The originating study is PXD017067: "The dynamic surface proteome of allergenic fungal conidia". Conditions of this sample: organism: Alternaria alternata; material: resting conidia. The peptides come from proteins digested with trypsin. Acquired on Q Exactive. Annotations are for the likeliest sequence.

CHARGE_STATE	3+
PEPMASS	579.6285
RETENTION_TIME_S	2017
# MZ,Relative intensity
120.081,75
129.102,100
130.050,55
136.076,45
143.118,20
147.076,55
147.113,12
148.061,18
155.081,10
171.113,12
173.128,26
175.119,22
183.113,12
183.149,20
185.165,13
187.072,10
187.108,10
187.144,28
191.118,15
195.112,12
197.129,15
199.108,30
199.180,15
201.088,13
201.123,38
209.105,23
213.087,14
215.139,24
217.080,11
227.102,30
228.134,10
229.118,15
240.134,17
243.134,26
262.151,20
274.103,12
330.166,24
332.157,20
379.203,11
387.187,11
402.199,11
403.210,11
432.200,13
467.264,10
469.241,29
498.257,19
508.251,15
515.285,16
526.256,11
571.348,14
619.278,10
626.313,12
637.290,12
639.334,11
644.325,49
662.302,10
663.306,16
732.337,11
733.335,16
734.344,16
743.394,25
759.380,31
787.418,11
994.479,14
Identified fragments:
469.241	y4
994.479	y9
402.199	b4
515.285	b5 +L
644.325	b6 +E
743.394	b7 +V
243.134	y2-H2O
199.108	b2-NH3
498.257	b5-NH3
626.313	b6-H2O
Call: KSGELEVPEEGIHAEL (fairly high, 90%)
Chemical formula: C75H121N19O28
Mass error: +0.5 ppm
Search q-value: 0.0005
Protein: Peptidyl-prolyl cis-trans isomerase (CC77DRAFT_1026246, A0A177D2F5)
Neutral mass: 1735.864 Da